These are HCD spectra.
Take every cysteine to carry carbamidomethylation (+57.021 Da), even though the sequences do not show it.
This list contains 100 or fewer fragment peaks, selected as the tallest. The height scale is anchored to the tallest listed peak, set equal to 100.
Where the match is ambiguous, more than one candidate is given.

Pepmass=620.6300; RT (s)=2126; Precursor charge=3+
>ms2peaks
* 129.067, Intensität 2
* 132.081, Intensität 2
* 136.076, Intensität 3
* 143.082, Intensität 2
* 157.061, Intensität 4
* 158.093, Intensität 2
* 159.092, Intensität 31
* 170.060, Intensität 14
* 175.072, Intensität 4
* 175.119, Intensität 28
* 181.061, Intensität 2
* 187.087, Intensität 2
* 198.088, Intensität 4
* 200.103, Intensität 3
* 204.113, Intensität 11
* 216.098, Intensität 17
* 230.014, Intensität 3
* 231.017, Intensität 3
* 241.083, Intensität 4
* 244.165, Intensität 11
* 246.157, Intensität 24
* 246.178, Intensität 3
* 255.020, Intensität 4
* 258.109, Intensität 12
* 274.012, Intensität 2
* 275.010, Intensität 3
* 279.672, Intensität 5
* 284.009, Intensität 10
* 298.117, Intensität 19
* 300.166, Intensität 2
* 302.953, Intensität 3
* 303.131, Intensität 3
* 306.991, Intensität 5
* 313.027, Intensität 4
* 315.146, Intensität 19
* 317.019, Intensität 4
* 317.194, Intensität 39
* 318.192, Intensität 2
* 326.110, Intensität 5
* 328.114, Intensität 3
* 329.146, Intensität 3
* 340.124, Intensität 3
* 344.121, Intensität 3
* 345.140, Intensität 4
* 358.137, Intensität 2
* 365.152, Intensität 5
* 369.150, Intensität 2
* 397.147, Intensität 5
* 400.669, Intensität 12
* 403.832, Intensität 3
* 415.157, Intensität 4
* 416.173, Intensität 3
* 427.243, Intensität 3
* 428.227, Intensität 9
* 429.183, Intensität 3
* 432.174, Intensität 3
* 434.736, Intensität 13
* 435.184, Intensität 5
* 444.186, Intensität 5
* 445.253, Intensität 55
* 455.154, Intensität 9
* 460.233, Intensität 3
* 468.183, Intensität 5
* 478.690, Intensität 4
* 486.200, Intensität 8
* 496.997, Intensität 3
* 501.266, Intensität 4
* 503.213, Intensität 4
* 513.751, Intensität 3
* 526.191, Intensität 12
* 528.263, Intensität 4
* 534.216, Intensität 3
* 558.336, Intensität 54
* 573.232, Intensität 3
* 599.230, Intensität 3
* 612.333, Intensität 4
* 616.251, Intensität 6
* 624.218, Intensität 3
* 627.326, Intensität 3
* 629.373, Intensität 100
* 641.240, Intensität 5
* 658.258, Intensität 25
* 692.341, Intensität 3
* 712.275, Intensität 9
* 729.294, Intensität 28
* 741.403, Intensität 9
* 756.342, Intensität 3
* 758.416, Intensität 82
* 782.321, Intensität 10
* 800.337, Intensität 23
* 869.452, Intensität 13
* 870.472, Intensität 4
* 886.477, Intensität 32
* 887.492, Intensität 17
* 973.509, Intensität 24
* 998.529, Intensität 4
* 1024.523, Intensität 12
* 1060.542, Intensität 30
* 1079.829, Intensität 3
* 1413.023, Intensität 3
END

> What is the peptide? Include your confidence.
WQGGGGDAASSQEALQAAR - 90%

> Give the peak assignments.
143.08 is internal AA, 157.06 is internal SS-H2O, 158.09 is y1-NH3, 159.09 is immonium W, 175.07 is internal SS, 175.12 is y1, 198.09 is internal SQ-H2O, 200.10 is internal QA, 216.10 is internal SQ, 246.16 is y2, 258.11 is internal QE, 279.67 is y5^2, 298.12 is b2-NH3, 300.17 is y3-NH3, 303.13 is internal SSQ, 315.15 is b2, 317.19 is y3, 329.15 is internal QEA, 345.14 is internal SQE, 427.24 is y4-H2O, 428.23 is y4-NH3, 429.18 is b4, 432.17 is internal SSQE, 434.74 is y8-H2O^2, 445.25 is y4, 558.34 is y5, 629.37 is y6, 658.26 is b7, 712.28 is b8-NH3, 729.29 is b8, 758.42 is y7, 782.32 is b9-H2O, 800.34 is b9, 869.45 is y8-NH3, 886.48 is y8, 973.51 is y9, 1060.54 is y10

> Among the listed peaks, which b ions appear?
b2, b4, b7, b8 and b9.

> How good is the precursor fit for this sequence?
m/z (calc) = 620.6259; error = +6.6 ppm.

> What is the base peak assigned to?
m/z 629.373 is identified as y6, representing the last 6 residues (ALQAAR), charge 1+.